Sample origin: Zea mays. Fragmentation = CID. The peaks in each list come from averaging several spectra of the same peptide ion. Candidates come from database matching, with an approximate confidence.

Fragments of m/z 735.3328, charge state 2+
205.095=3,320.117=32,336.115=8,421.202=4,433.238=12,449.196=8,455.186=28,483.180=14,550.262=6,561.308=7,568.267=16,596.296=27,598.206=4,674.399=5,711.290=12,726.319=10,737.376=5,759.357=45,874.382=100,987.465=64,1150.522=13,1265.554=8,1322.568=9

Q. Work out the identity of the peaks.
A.
m/z 433.238: y4+
m/z 596.296: y5+ +Y
m/z 759.357: y6+ +Y
m/z 987.465: y8+ +LD
m/z 1150.522: y9+ +Y
m/z 1265.554: y10+ +D
m/z 1322.568: y11+ +G
m/z 205.095: b2+ +FG
m/z 320.117: b3+ +D
m/z 483.180: b4+ +Y
m/z 711.290: b6+ +LD
m/z 455.186: a4+
m/z 726.319: p-H2O++
m/z 336.115: int GDY
m/z 449.196: int GDYL

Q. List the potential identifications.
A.
- FGDYLDYYQGTK [99%]

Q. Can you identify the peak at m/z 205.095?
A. The peak at m/z 205.095 is assigned to b2+, which represents the first 2 residues (FG), charge 1+.

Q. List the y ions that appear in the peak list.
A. y4, y5, y6, y8, y9, y10 and y11.